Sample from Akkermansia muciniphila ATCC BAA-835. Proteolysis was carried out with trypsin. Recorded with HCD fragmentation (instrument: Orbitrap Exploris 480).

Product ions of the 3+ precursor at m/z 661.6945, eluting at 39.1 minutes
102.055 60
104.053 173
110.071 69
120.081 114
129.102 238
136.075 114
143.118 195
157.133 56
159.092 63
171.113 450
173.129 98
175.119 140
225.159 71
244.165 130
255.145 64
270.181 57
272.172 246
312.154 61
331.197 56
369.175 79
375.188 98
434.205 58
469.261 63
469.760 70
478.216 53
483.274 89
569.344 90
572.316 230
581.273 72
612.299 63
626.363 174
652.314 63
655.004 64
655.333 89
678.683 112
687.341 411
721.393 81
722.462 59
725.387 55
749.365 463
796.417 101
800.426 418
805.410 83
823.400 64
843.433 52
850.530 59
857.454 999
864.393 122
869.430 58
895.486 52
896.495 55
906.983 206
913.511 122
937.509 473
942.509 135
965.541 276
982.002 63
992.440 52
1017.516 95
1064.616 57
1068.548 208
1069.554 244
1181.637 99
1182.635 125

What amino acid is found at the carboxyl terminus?
It is lysine (K).

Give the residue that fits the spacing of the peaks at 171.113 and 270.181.
The two peaks differ by 99.068; this matches valine (V), residue mass 99.068.

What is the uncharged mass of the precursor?
The calculation (m/z − 1.00728) × 3 returns 1982.062 Da.

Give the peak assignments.
y2 = 244.17, y3 = 331.20, y4 = 434.21, y5 = 581.27, y6 = 652.31, y7 = 749.37, y7^2+ = 375.19, y8 = 864.39, y9 = 992.44, y15^2+ = 857.45, y16^2+ = 906.98, y17^2+ = 942.51, b2 = 171.11, b3 = 270.18, y1-H2O = 129.10, y14-NH3^2+ = 800.43, a2 = 143.12, E immonium = 102.06, F immonium = 120.08

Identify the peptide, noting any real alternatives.
VAVPLRELLQDPAFCSPK (prob. 99%)
Likely also present: RGIEIGPVDMLIDSNVPR, charge 3, m/z 661.02; its peaks: y1 = 175.12, y2 = 272.17, b5 = 569.34, y5 = 572.32, b6 = 626.36, y6 = 687.34, y8 = 913.51, b9 = 937.51, b10 = 1068.55, b11 = 1181.64